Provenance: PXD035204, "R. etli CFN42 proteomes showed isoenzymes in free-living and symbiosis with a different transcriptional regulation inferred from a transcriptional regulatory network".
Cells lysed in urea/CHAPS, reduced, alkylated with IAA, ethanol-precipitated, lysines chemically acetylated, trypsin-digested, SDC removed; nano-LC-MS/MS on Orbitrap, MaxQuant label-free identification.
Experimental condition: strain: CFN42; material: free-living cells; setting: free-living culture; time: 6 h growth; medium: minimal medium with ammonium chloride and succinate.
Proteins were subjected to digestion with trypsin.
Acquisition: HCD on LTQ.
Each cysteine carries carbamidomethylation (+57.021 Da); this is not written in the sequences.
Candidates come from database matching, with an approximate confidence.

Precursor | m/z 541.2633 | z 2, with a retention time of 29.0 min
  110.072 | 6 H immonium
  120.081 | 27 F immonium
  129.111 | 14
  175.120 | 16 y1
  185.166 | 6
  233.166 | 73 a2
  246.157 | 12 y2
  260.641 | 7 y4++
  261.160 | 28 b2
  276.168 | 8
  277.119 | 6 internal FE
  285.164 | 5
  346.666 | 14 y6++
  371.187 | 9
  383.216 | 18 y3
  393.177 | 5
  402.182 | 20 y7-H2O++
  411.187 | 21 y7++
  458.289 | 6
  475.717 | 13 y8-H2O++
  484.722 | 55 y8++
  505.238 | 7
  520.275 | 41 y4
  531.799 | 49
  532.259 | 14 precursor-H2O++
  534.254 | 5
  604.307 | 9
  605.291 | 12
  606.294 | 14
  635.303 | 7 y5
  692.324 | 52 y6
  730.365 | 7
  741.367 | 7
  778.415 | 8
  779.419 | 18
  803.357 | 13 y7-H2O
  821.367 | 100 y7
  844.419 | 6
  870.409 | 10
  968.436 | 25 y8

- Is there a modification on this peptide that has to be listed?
  No, nothing to report.

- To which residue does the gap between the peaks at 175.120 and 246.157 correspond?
  The interval measures 71.037 and matches alanine (A), residue mass 71.037.

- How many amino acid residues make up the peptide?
  Its length is 9 residues.

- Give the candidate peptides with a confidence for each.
  1. LFEGDHHAR: 0.99